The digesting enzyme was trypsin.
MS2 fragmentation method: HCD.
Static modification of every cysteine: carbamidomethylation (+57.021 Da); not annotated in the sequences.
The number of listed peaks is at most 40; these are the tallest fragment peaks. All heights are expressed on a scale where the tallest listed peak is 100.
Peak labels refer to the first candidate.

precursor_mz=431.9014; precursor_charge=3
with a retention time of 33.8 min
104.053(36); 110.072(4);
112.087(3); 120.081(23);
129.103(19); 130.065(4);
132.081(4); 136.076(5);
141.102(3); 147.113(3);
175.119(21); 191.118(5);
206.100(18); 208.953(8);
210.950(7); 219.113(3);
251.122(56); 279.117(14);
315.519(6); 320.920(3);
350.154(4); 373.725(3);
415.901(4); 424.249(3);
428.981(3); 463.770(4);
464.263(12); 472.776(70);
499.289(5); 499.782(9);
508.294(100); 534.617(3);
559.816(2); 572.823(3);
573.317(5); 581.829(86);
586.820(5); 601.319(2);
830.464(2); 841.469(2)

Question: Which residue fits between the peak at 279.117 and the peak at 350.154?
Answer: The gap is 71.037, which matches alanine (A), residue mass 71.037.

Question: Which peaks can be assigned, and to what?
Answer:
104.053 → imm. M
112.087 → imm. R-NH3
120.081 → imm. F
175.119 → y1
191.118 → int. FA-CO
219.113 → int. FA
251.122 → a2
279.117 → b2
315.519 → y7^3+
350.154 → b3
373.725 → y5^2+
424.249 → y6^2+
463.770 → y7-H2O^2+
464.263 → y7-NH3^2+
472.776 → y7^2+
499.289 → y8-H2O^2+
499.782 → y8-NH3^2+
508.294 → y8^2+
572.823 → y9-H2O^2+
573.317 → y9-NH3^2+
581.829 → y9^2+
601.319 → y4-NH3
830.464 → y6-NH3

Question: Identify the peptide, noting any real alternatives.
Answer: MFAPTKTWRR [almost certain]